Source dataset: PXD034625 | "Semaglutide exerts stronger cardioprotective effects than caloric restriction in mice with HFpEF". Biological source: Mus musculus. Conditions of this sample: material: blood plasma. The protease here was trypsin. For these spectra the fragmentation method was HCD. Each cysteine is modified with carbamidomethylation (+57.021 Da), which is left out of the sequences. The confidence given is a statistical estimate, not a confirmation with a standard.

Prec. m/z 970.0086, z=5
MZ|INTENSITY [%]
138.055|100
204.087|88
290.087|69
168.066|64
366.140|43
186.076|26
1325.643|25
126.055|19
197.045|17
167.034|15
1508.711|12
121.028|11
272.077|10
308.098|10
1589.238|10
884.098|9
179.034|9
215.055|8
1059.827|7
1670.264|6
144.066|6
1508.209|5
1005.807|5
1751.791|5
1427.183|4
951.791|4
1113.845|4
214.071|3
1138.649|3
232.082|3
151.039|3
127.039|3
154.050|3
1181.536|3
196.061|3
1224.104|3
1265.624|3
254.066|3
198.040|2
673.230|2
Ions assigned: no ion series assigned
Candidate peptides: unidentified